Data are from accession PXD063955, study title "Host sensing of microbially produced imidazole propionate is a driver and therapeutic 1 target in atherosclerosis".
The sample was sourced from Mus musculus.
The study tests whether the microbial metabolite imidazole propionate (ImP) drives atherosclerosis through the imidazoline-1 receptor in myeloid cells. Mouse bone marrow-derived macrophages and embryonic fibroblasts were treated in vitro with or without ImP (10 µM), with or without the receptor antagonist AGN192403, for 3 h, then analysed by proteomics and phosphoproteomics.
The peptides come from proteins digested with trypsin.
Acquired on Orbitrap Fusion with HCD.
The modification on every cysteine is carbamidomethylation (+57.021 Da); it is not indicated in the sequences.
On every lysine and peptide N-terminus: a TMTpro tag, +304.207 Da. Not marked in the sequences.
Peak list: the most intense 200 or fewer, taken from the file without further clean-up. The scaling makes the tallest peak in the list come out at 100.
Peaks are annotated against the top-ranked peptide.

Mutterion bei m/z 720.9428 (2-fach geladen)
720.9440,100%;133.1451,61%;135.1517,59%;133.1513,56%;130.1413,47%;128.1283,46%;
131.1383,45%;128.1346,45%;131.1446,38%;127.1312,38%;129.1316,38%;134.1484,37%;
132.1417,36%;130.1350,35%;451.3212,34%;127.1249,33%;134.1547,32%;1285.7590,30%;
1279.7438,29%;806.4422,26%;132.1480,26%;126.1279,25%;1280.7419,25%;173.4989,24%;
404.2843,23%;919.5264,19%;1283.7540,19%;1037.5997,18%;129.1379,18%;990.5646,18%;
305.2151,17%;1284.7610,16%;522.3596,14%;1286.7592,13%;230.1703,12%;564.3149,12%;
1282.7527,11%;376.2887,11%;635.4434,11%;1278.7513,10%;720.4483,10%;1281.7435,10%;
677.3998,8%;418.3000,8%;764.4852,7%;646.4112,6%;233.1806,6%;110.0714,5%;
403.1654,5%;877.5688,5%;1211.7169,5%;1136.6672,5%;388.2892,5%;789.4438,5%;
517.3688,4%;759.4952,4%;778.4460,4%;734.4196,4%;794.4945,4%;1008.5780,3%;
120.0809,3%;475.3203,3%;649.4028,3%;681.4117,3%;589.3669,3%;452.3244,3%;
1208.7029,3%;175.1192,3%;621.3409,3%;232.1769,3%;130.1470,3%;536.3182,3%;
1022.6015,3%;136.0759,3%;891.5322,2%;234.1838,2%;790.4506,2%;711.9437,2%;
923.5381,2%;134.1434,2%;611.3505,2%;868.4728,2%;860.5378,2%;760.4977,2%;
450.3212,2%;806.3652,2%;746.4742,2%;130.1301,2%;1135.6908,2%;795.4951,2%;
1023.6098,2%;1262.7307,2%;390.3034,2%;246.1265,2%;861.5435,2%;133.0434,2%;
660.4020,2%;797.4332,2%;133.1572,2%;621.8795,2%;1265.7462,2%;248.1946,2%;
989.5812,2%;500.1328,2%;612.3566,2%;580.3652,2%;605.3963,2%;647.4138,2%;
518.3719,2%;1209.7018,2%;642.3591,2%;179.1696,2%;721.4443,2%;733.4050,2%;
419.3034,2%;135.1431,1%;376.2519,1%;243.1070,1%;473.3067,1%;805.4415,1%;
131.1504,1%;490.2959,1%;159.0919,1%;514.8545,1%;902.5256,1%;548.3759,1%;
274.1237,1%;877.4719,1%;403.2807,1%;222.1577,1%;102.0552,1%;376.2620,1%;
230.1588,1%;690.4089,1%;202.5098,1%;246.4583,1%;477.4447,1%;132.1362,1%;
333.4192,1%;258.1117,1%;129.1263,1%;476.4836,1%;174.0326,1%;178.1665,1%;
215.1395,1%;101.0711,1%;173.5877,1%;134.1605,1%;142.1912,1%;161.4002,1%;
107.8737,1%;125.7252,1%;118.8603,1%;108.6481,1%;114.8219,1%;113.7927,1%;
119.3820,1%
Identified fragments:
- immonium E, 102.0552
- tag reporter, 126.1279
- tag reporter, 127.1249
- tag reporter, 127.1312
- tag reporter, 128.1283
- tag reporter, 128.1346
- tag reporter, 129.1263
- tag reporter, 129.1316
- tag reporter, 129.1379
- tag reporter, 130.1301
- tag reporter, 130.1350
- tag reporter, 130.1413
- tag reporter, 130.1470
- tag reporter, 131.1383
- tag reporter, 131.1446
- tag reporter, 131.1504
- tag reporter, 132.1362
- tag reporter, 132.1417
- tag reporter, 132.1480
- immonium C(cam), 133.0434
- tag reporter, 133.1451
- tag reporter, 133.1513
- tag reporter, 133.1572
- tag reporter, 134.1434
- tag reporter, 134.1484
- tag reporter, 134.1547
- tag reporter, 134.1605
- tag reporter, 135.1431
- tag reporter, 135.1517
- whole tag, 305.2151
- a1, 376.2887
- CLE internal, 403.1654
- b1, 404.2843
- y1, 451.3212
- y1 isotope, 452.3244
- y2, 522.3596
- a2, 536.3182
- b2, 564.3149
- y3, 635.4434
- a3, 649.4028
- b3, 677.3998
- parent-18^2, 711.9437
- parent^2, 720.9440
- parent^2 isotope, 721.4443
- y4-18, 746.4742
- y4, 764.4852
- a4, 778.4460
- b4, 806.4422
- y5-17, 860.5378
- y5-17 isotope, 861.5435
- y5, 877.5688
- a5, 891.5322
- b5, 919.5264
- b6, 990.5646
- y6, 1037.5997
Proposed peptide: VCLELAK
Probability: 99%
Mods: only the fixed ones | Formula: C52[13C]14H115N11[15N]4O17S | Explained intensity: 73% | Cleavages seen: 6 of 6 | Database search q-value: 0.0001 | Taxon: Mus musculus